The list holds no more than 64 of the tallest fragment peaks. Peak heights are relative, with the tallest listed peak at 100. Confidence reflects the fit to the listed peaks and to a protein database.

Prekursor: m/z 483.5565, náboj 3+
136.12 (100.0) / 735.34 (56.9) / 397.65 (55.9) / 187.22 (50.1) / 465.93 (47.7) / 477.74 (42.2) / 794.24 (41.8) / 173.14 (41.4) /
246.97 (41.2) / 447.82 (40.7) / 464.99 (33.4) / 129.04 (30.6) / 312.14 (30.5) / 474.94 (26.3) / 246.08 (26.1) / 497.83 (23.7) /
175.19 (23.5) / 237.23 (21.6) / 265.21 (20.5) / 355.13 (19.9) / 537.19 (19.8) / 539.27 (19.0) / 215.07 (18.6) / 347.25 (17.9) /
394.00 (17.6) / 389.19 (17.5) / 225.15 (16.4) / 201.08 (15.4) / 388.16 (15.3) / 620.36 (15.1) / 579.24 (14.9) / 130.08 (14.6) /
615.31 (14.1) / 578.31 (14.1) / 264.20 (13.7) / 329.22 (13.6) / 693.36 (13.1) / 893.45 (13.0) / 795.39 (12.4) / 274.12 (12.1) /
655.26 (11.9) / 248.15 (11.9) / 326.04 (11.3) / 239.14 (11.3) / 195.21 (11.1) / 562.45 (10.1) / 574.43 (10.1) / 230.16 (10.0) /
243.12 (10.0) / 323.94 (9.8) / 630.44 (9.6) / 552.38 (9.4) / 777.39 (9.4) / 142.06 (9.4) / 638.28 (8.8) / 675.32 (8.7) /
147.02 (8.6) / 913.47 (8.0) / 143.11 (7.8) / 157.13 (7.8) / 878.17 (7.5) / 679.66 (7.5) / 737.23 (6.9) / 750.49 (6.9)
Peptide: QYYTVTDEHHR
Match confidence: 99%
Alternative assignments: none found
Elemental formula: C63H89N19O21
Share of listed intensity explained: 37%
Backbone bonds with an ion: 9 of 10
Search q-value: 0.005
Protein: Cell growth-regulating nucleolar protein (LYAR, Q9NX58)
Location: 339-349
Organism: Homo sapiens
Neutral mass: 1447.648 Da
Peptide ends: one end was not made by the enzyme
Order taken from the database: Q1-Y2
Assigned peaks:
175.19	y1 +R
312.14	y2 +H
225.15	y3 2+ +H
578.31	y4 +E
693.36	y5 +D
347.25	y5 2+
794.24	y6 +T
397.65	y6 2+
893.45	y7 +V
497.83	y8 2+ +T
579.24	y9 2+ +Y
655.26	b5
157.13	y1-H2O
274.12	b2-H2O
539.27	b4-NH3
264.20	a2
477.74	precursor-H2O 3+
136.12	immonium Y
795.39	y6 M+1

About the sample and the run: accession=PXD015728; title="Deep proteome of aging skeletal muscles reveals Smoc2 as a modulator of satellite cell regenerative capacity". The analysed material came from Homo sapiens. The digestion used trypsin. Mass spectrometer used: Orbitrap Fusion Lumos. Fragments were measured at unit resolution, so match them within 0.5 m/z.